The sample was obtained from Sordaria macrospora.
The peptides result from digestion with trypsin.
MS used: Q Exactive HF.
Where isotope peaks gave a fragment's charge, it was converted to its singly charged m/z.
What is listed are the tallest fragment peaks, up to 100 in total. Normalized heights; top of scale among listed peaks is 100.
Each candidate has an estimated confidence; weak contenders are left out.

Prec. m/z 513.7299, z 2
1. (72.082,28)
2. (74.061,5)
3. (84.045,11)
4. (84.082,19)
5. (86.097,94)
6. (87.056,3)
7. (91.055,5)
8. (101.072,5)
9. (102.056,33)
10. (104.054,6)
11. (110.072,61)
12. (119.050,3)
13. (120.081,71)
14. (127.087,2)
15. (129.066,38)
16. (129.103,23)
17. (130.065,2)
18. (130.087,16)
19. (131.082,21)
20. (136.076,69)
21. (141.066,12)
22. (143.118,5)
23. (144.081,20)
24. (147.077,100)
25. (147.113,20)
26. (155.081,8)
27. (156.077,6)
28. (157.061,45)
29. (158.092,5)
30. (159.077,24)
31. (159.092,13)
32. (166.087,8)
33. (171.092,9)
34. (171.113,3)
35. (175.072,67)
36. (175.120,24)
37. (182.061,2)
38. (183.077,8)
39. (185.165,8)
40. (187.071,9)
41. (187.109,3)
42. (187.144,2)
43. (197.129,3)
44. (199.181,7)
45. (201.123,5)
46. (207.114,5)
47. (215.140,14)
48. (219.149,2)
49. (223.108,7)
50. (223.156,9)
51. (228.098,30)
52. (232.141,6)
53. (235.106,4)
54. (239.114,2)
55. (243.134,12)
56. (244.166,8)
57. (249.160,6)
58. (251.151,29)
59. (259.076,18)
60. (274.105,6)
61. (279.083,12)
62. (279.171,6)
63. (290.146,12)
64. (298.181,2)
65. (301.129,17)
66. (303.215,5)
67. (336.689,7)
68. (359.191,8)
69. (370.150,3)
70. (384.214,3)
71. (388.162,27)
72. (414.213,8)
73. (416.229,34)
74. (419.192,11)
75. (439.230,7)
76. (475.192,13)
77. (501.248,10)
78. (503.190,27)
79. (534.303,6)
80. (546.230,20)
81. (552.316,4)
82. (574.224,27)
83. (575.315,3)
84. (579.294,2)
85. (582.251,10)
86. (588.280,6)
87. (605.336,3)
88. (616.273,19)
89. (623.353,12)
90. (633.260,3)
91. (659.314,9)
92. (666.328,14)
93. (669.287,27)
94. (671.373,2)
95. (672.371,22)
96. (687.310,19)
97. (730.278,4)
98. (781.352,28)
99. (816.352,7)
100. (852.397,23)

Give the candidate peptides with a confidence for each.
SSADSYHLF
Est. probability: 99%
Competing matches: -

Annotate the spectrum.
y1+ +F at 166.087, y2+ +L at 279.171, y3+ +H at 416.229, y4+ +Y at 579.294, y5+ +S at 666.328, y6+ +D at 781.352, y7+ +A at 852.397, b2+ +SS at 175.072, b2-H2O+ at 157.061, b3-H2O+ at 228.098, b7-H2O+ at 730.278, a2+ at 147.077, internal SA-CO at 131.082, internal SA-H2O at 141.066, internal SA at 159.077, internal AD at 187.071, internal HL-CO at 223.156, internal HL at 251.151, internal SAD at 274.105, internal YH at 301.129, internal SYH-H2O at 370.150, internal SYH at 388.162, internal YHL at 414.213, internal SYHL at 501.248, internal DSYH at 503.190, imm. L/I at 86.097, imm. H at 110.072, imm. F at 120.081, imm. Y at 136.076